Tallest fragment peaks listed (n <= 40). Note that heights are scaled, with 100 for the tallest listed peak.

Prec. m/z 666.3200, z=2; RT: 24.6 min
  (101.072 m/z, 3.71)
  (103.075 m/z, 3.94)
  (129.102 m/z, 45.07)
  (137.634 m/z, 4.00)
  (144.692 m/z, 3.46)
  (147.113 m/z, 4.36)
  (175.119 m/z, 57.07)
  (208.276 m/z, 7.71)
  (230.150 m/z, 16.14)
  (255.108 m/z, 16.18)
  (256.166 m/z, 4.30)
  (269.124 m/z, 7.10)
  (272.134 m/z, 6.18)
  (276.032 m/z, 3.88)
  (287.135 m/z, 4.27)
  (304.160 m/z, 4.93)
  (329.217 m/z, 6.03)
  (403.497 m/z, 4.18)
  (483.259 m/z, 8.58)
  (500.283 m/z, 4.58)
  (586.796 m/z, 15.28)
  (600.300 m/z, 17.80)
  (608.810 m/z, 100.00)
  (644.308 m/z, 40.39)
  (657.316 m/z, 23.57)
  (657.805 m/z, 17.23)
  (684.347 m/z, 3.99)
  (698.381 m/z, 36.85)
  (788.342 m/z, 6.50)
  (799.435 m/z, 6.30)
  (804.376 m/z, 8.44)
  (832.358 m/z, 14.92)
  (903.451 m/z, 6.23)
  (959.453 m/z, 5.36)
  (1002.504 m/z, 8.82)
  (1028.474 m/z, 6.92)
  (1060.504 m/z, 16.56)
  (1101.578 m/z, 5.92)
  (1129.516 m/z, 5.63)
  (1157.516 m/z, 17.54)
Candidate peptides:
#1 DRTC(+57.02)TPTPVER, probability 0.99
Theoretical neutral mass: 1330.6299 Da | Error: -3.4 ppm | Matched intensity: 63% | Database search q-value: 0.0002 | Organism: Homo sapiens | Precursor neutral mass: 1330.625 Da | Order not fixed by the main ion series: P6-T7, P8-V9
Labelled peaks:
y1: 175.12
y2: 304.16
y4: 500.28
y6: 698.38
y7: 799.44
y8: 959.45
y9: 1060.50
y10++: 608.81
b2: 272.13
b7: 832.36
b9: 1028.47
b10: 1157.52
y2-NH3: 287.14
y4-NH3: 483.26
y10-NH3++: 600.30
b2-NH3: 255.11
prec-H2O++: 657.32
prec-NH3++: 657.81

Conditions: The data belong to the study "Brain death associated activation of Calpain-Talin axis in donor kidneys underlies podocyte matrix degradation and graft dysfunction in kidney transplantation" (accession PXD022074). The sample originates from Homo sapiens. Recorded for this sample: run type: fraction series; material: kidney cortex biopsy, pooled; fraction: gel slice 13. Cleaved with trypsin. Measured on Q Exactive HF.